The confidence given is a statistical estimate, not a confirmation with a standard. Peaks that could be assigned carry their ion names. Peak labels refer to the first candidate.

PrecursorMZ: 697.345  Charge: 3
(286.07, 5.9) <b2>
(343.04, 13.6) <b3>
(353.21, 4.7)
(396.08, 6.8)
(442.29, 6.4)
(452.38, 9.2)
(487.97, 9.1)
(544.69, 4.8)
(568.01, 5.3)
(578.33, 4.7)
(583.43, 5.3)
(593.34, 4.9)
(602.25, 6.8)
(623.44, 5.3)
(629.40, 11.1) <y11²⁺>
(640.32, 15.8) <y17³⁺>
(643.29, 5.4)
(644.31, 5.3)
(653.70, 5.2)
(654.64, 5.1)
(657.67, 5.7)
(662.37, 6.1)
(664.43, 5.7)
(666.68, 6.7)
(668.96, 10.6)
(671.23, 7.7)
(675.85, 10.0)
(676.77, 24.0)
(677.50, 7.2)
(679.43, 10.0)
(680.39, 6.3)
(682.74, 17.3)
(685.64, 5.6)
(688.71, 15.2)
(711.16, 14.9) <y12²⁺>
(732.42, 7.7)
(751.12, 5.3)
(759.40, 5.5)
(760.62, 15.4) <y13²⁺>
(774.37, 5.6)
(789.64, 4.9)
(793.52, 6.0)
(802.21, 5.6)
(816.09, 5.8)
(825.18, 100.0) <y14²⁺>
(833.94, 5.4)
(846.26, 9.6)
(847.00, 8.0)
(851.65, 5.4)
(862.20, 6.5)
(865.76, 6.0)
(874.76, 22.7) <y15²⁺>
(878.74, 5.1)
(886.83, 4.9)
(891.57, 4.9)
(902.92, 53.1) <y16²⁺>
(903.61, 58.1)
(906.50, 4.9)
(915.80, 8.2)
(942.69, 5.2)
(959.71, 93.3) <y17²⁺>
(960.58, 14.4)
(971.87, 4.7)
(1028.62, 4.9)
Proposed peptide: [Carbamyl]-ELGVEVYSVSTDTHFVHK
Certainty: 40%
Measured neutral mass: 2089.013 Da

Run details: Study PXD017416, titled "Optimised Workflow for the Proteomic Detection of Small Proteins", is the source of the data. This one is from Bacillus subtilis subsp. subtilis str. 168. The sample: strain: 168 trp+; material: cells; extract: Lys-C digest; method: LTQ Orbitrap Elite, CID. Fragmentation was carried out by CID. The fragment scans are low resolution (about ±0.5 m/z).